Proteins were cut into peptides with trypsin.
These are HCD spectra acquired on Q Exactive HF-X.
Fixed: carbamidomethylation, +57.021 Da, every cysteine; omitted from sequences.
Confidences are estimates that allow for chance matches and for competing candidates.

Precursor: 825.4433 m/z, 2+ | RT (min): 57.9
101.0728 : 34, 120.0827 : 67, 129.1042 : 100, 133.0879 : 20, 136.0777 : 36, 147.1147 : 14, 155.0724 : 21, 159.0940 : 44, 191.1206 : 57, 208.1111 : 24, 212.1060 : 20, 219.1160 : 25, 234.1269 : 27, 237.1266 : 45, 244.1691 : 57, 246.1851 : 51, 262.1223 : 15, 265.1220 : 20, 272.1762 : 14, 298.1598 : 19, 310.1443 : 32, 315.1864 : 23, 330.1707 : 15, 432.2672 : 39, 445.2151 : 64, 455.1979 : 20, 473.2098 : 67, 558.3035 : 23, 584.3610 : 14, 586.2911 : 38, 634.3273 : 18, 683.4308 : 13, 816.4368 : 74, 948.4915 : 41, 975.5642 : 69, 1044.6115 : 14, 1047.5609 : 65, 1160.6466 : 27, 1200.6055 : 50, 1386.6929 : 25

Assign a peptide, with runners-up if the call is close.
QPTYIVNSLSDWKV
Assignment confidence: 0.99

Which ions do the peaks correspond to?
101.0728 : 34 [a1+], 120.0827 : 67 [none], 129.1042 : 100 [none], 133.0879 : 20 [none], 136.0777 : 36 [immonium Y], 147.1147 : 14 [none], 155.0724 : 21 [none], 159.0940 : 44 [immonium W], 191.1206 : 57 [none], 208.1111 : 24 [b2-H2O+], 212.1060 : 20 [none], 219.1160 : 25 [none], 234.1269 : 27 [none], 237.1266 : 45 [int(TY-CO)], 244.1691 : 57 [none], 246.1851 : 51 [y2+], 262.1223 : 15 [none], 265.1220 : 20 [int(TY)], 272.1762 : 14 [none], 298.1598 : 19 [none], 310.1443 : 32 [b3-NH3+], 315.1864 : 23 [int(WK)], 330.1707 : 15 [none], 432.2672 : 39 [y3+], 445.2151 : 64 [none], 455.1979 : 20 [none], 473.2098 : 67 [b4-NH3+], 558.3035 : 23 [none], 584.3610 : 14 [none], 586.2911 : 38 [b5-NH3+], 634.3273 : 18 [y5+], 683.4308 : 13 [none], 816.4368 : 74 [b7+], 948.4915 : 41 [y8+], 975.5642 : 69 [none], 1044.6115 : 14 [none], 1047.5609 : 65 [y9+], 1160.6466 : 27 [y10+], 1200.6055 : 50 [b11-H2O+], 1386.6929 : 25 [b12-H2O+]

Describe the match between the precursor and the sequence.
m/z (calc) = 825.4303; error = +15.7 ppm.